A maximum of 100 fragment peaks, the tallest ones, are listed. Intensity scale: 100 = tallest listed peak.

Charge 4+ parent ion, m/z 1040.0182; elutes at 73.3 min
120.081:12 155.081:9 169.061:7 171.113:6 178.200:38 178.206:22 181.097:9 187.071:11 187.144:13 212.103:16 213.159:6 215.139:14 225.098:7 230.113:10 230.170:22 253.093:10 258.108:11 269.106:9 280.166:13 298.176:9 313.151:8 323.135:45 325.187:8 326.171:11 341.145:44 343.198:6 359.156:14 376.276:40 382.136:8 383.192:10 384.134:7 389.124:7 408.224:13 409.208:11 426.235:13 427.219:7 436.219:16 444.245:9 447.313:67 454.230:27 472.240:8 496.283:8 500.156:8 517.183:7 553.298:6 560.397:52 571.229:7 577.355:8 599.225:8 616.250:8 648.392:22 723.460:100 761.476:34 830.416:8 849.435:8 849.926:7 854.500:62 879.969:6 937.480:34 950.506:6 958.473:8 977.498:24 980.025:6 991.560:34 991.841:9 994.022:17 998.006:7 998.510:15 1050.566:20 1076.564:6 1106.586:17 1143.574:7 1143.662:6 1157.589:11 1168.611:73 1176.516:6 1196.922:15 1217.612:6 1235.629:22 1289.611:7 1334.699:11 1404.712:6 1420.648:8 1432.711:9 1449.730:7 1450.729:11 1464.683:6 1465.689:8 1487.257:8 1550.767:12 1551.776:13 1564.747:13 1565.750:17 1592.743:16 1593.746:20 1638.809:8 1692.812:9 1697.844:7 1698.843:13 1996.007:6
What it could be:
* EGATLVC(+57.02)GGNQVPRPGFFFQPTVFTDVEDHMYIAK(+229.16), probability 99%
Modifications: carbamidomethylation on C7 and a TMT 6/10/11-plex tag on K35; Elemental formula: C186[13C]4H283N46[15N]O54S2; Theoretical neutral mass: 4156.0389 Da; Precursor error: +1.1 ppm; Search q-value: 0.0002; Protein's organism: Mus musculus; Precursor neutral mass: 4156.044 Da; Residues whose order the peaks leave open: E1-G2, V6-Q20, P21-V23
Peaks accounted for: {"120.081": "imm F", "169.061": "b2-18", "187.071": "b2", "230.113": "a3", "230.170": "tag ion", "258.108": "b3", "280.166": "int. PTV-18", "298.176": "int. PTV", "325.187": "int. QVP", "341.145": "b4-18", "343.198": "int. GATL", "359.156": "b4", "376.276": "y1", "382.136": "int. EDH", "384.134": "int. DHM", "389.124": "int. C(+57.02)GGN", "426.235": "int. QPTV", "444.245": "a5", "447.313": "y2", "454.230": "b5-18", "472.240": "b5", "496.283": "y6^2", "553.298": "b6-18", "560.397": "y3", "723.460": "y4", "854.500": "y5", "991.560": "y6", "998.006": "y15^2", "998.510": "y15^2 iso1", "1106.586": "y7", "1217.612": "y8-18", "1235.629": "y8", "1334.699": "y9", "1449.730": "y10", "1450.729": "y10 iso1", "1550.767": "y11", "1551.776": "y11 iso1", "1697.844": "y12", "1698.843": "y12 iso1"}

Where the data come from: The sample was sourced from Mus musculus. Experimental condition: run type: fraction series; material: liver; genotype: Hlcs floxed; time: 24 h fasted; tmt mix: eGFP-injected control and iCre-injected Hlcs liver knockout; fraction: 5. The protease used was trypsin. MS instrument: Orbitrap Fusion Lumos | fragmentation: HCD.